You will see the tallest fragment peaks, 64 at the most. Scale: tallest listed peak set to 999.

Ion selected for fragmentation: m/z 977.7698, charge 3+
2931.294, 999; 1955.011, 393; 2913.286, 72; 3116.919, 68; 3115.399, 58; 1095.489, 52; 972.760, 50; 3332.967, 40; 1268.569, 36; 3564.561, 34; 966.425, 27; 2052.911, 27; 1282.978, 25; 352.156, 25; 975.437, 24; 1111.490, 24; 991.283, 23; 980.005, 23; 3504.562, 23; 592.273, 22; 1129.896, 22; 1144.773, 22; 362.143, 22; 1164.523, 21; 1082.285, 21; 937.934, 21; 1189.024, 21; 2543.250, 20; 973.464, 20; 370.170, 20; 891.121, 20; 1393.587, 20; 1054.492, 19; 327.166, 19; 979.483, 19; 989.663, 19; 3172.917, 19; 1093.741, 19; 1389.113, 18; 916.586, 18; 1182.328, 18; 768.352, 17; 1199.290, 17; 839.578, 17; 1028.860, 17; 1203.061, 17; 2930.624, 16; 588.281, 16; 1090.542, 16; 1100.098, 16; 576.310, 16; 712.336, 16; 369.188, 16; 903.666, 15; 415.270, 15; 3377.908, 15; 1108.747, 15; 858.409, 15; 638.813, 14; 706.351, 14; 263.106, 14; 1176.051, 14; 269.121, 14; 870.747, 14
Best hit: not identified
Observed mass: 2930.288 Da

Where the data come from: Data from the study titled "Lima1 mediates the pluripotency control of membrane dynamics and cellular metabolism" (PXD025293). Source organism: Mus musculus. Recorded for this sample: treatment: proximity-dependent biotinylation of Lima1 interactors; extract: anti-biotin antibody enrichment of biotinylated peptides. Enzymatic digestion was performed using trypsin. The experiment used timsTOF Pro as its mass spectrometer. The software merged each recognised isotope cluster into one peak at charge 1.